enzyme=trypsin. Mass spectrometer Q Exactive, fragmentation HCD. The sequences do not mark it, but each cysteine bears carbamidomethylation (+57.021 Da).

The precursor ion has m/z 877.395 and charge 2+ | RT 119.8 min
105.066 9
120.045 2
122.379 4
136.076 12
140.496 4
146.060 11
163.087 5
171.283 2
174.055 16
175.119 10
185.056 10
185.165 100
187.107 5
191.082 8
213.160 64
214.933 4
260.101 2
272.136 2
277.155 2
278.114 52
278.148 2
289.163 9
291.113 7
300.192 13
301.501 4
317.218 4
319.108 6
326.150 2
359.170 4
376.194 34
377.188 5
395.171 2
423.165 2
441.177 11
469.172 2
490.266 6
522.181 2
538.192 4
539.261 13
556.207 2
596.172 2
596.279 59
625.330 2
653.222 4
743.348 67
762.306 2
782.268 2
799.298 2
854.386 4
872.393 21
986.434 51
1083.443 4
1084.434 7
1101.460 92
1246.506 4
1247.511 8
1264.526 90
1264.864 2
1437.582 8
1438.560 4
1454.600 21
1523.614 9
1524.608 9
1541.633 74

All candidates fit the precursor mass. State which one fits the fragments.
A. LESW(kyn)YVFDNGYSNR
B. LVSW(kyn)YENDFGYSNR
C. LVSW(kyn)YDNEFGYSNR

C

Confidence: 90%
Annotation: Y immonium (136.076) | y1 (175.119) | a2 (185.165) | int(VS) (187.107) | b2 (213.160) | int(SW(kyn)-H2O) (260.101) | y2-NH3 (272.136) | int(SW(kyn)) (278.114) | y2 (289.163) | b3 (300.192) | y3-NH3 (359.170) | y3 (376.194) | int(SW(kyn)Y-H2O) (423.165) | int(SW(kyn)Y) (441.177) | int(W(kyn)YD) (469.172) | b4 (490.266) | int(YDNE) (522.181) | y4 (539.261) | int(SW(kyn)YD) (556.207) | y5 (596.279) | y6 (743.348) | y7-H2O (854.386) | y7 (872.393) | y8 (986.434) | y9-H2O (1083.443) | y9-NH3 (1084.434) | y9 (1101.460) | y10-H2O (1246.506) | y10 (1264.526) | y11-NH3 (1437.582) | y11 (1454.600) | y12-H2O (1523.614) | y12-NH3 (1524.608) | y12 (1541.633)